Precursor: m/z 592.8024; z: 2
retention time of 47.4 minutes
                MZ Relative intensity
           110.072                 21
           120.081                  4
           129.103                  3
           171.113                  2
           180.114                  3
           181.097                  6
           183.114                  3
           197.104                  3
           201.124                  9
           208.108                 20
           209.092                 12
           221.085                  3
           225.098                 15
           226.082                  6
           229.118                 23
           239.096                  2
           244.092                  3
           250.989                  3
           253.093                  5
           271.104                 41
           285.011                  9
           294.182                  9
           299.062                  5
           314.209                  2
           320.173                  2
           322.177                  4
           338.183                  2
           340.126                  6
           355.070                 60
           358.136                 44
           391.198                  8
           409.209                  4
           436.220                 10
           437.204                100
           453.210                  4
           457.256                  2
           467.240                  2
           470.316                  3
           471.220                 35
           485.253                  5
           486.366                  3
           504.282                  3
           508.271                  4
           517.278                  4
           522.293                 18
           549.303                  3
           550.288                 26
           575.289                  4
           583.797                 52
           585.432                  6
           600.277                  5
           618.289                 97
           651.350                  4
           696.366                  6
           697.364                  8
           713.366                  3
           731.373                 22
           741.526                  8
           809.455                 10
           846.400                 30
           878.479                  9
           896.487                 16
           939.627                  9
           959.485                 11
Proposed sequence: QPIDIFLSHD, secure, 99%
Molecular formula: C54H81N13O17; Calculated mass: 1183.5873 Da; Error: +2.5 ppm; Explained intensity: 76%; Organism: Homo sapiens
Peak annotations:
ion	m/z
Imm-H	110.072
Imm-F	120.081
int(LS-H2O)	183.114
int(SH-CO)	197.104
int(LS)	201.124
b(2)-H2O	208.108
b(2)-NH3	209.092
int(SH)	225.098
int(ID)	229.118
y(2)-H2O	253.093
y(2)	271.104
int(LSH-H2O)	320.173
b(3)-NH3	322.177
int(LSH)	338.183
y(3)-H2O	340.126
y(3)	358.136
b(4)-H2O	436.220
b(4)-NH3	437.204
y(4)-H2O	453.210
y(4)	471.220
int(FLSH)	485.253
b(9)-H2O^2	517.278
b(5)-H2O	549.303
b(5)-NH3	550.288
p-H2O^2	583.797
y(5)-H2O	600.277
y(5)	618.289
b(6)-H2O	696.366
y(6)-H2O	713.366
y(6)	731.373
b(7)-H2O	809.455
y(7)	846.400
b(8)-H2O	896.487
y(8)	959.485
Probably mixed in: ENPTGVVLLLK (2+, m/z 591.86): b(2) 244.092, y(4) 486.366, y(5) 585.432, y(7) 741.526, y(9) 939.627

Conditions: Taxon: Homo sapiens. The data were collected using HCD fragmentation.